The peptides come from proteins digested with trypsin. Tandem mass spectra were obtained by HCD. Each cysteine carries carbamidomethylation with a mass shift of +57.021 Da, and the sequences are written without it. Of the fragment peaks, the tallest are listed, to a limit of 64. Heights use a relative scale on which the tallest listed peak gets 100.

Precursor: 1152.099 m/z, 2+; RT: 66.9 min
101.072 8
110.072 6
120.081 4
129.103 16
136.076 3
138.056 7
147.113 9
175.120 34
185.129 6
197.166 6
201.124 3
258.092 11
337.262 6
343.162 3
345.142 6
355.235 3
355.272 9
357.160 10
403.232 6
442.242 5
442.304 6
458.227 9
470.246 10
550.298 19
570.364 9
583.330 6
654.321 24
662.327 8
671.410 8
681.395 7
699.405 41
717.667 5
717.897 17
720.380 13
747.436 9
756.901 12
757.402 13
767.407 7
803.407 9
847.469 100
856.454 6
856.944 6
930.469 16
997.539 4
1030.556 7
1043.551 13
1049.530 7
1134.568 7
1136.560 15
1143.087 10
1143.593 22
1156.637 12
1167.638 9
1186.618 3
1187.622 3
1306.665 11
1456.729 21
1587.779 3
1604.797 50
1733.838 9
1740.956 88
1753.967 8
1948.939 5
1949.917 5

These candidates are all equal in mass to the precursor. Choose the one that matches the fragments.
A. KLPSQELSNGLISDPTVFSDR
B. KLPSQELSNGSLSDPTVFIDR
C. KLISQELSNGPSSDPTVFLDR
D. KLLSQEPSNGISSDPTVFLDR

Candidate D. Count the b and y ions that match: 5 for A, 8 for B, 15 for C and 17 for D.

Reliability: very high
Ion assignments:
101.072: Imm-Q
120.081: Imm-F
175.120: y1
201.124: internal LS
337.262: b3-H2O
345.142: internal SQE
355.272: b3
403.232: y3
442.304: b4
458.227: internal LSQE
550.298: y4
570.364: b5
671.410: a6
681.395: b6-H2O
699.405: b6
847.469: y7
997.539: b9
1049.530: y9
1136.560: y10
1143.087: prec-H2O 2+
1143.593: prec-NH3 2+
1167.638: b11
1306.665: y12
1456.729: b14
1587.779: y15-NH3
1604.797: y15
1733.838: y16
1948.939: y18